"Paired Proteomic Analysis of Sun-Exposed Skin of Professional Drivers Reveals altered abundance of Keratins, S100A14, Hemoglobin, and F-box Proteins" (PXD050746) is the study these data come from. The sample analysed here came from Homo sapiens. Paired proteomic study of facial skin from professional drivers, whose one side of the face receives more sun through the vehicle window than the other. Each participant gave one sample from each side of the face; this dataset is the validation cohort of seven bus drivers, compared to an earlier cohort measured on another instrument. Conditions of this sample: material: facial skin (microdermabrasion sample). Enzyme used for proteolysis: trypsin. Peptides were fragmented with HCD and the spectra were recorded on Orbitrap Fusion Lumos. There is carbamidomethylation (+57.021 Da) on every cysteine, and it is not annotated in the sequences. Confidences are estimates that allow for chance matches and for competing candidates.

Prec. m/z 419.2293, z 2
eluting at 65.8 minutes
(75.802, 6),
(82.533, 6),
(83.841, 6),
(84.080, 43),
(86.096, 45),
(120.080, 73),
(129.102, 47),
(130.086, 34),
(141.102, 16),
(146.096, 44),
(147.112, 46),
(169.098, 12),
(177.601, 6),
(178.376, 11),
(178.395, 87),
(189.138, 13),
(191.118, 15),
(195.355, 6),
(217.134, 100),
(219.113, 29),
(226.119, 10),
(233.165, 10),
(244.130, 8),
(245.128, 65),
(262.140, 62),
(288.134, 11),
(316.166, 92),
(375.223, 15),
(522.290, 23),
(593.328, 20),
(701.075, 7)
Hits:
* PFIFADK, probability 0.40
* MIALFN[+0.9840]K, probability 0.20
Another sequence also explains some of the peaks.
Observed mass: 836.444 Da
Peak identities (best match):
| m/z | ion |
|---|---|
| 84.080 | imm K-NH3 |
| 86.096 | imm L/I |
| 120.080 | imm F |
| 129.102 | y1-H2O |
| 130.086 | y1-NH3 |
| 147.112 | y1 |
| 191.118 | int. FA-CO |
| 217.134 | a2 |
| 219.113 | int. FA |
| 244.130 | y2-H2O |
| 245.128 | b2 |
| 262.140 | y2 |
| 593.328 | y5 |